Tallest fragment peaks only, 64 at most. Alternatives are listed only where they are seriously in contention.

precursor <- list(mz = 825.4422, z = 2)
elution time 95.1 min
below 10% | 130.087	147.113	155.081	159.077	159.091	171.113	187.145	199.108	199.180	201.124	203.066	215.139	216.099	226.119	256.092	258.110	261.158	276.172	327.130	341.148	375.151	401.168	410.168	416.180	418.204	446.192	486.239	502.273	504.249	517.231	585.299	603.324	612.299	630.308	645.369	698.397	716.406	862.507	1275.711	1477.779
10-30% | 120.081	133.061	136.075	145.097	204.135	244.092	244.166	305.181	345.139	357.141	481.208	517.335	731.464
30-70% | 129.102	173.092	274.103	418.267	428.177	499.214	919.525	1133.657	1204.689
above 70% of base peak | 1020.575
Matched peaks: 1020.575 (y10) | 919.525 (y9) | 1133.657 (y11) | 173.092 (b2) | 129.102 (y1-H2O) | 418.267 (y4) | 274.103 (internal ASD) | 1204.689 (y12) | 499.214 (b6-H2O) | 428.177 (b5-H2O) | 145.097 (a2) | 305.181 (y3) | 345.139 (internal ASDA) | 517.335 (y5) | 204.135 (y2) | 731.464 (y7) | 357.141 (b4-H2O) | 446.192 (b5) | 375.151 (b4) | 256.092 (internal ASD-H2O) | 862.507 (y8) | 203.066 (internal SD) | 147.113 (y1) | 215.139 (internal LT) | 1477.779 (y15) | 155.081 (b2-H2O) | 517.231 (b6) | 630.308 (b7) | 159.077 (internal AS) | 612.299 (b7-H2O) | 258.110 (internal DAA) | 187.145 (internal LT-CO) | 502.273 (y10-NH3++) | 130.087 (y1-NH3)
ID: TASDAALTGMTIVLTGK, 99%
Calculated monoisotopic mass: 1648.8706 Da
Precursor error: -0.4 ppm
Protein match: DNA ligase (ligA, Q8DT49)
Position in protein: 576-592
Protein's organism: Streptococcus mutans
Order not shown by the fragments: T1-A2, S3-D4, T11-I12

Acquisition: The sample was prepared from Streptococcus mutans serotype C. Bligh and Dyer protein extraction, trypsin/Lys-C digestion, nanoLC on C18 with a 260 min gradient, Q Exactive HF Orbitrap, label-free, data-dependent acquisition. Sample conditions: material: cytoplasmic membrane; medium: Terleckyj defined medium; genotype: srtA deletion. Enzyme used for proteolysis: trypsin. Instrument used: Q Exactive HF.